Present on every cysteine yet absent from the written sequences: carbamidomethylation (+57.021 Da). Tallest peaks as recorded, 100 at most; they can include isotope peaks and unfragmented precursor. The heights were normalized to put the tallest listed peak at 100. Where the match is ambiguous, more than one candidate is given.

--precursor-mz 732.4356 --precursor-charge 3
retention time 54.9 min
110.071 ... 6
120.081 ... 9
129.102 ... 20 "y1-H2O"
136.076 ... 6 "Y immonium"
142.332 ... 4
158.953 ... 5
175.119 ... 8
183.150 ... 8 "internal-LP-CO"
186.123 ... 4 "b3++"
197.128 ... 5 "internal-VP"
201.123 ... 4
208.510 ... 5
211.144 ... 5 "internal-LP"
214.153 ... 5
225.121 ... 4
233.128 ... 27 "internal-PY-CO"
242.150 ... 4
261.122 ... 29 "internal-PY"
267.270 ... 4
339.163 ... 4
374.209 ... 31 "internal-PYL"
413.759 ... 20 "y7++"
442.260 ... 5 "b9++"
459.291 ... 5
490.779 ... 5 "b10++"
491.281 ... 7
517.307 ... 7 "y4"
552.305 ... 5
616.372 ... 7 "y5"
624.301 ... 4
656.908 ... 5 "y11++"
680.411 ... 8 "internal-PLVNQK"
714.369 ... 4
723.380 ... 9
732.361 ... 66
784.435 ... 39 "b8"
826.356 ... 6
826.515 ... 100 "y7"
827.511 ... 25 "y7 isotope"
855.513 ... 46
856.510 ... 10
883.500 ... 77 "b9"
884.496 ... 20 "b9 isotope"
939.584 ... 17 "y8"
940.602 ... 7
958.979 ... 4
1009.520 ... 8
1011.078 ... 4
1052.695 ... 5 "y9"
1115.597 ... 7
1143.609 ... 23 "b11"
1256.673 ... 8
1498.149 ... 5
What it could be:
- TRIAEVGGVPYLLPLVNQKK, probability 0.90
Modified residues: none | Elemental formula: C101H171N27O27 | Calculated monoisotopic mass: 2194.2838 Da | Mass error: +0.5 ppm | Matched intensity: 65% | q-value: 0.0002 | Neutral mass: 2194.285 Da

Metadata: Organism(s): Homo sapiens. The sample: run type: fraction series; material: kidney cortex biopsy, pooled; fraction: gel slice 16. Proteins were digested with trypsin. MS used: Q Exactive HF.